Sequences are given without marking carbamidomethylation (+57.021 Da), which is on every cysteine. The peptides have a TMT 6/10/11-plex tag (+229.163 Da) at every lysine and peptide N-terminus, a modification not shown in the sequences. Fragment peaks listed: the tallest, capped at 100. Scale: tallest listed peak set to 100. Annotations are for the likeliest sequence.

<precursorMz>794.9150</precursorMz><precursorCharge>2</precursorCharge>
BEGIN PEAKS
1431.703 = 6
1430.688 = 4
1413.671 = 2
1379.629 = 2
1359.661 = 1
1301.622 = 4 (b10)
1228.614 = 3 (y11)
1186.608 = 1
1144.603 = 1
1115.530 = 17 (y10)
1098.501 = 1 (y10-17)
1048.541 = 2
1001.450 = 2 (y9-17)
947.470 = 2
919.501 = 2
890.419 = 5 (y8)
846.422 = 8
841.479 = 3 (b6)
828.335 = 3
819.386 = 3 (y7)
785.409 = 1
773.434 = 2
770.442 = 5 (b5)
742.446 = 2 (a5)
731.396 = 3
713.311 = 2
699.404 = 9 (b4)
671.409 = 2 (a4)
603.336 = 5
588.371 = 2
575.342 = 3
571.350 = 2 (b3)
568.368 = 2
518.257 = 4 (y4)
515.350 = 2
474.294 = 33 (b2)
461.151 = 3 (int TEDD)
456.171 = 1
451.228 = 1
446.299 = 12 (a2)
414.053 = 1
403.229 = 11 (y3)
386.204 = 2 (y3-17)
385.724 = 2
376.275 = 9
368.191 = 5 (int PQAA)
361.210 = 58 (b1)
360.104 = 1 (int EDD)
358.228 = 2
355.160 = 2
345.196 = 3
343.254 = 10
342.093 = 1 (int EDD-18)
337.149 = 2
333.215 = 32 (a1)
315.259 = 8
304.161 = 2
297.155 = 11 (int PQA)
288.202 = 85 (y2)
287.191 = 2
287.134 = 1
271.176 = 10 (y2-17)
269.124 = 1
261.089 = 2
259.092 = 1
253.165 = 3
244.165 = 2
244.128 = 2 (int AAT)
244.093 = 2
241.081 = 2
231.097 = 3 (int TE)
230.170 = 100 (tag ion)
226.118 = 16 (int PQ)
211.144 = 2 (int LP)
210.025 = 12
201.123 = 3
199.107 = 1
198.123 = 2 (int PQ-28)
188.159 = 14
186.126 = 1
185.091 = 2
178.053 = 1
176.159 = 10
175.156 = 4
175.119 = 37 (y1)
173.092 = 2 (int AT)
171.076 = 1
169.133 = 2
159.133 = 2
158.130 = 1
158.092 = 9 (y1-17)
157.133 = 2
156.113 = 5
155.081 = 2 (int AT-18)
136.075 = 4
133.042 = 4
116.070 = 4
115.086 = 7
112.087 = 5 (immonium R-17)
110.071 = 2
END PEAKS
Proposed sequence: MLPQAATEDDIR [99%]
Molecular formula: C64[13C]4H114N17[15N]O23S
Calculated mass: 1587.8129 Da
Error: +1.6 ppm
Bonds covered: 10 of 11
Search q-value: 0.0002
Organism: Homo sapiens

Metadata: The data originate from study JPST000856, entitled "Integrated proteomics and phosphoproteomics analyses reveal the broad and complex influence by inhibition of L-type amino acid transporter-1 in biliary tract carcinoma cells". The sample was prepared from Homo sapiens. The sample: strain: KKU-100; material: biliary tract cancer cells; extract: whole proteome. Digested with trypsin. Acquisition was done on Q Exactive.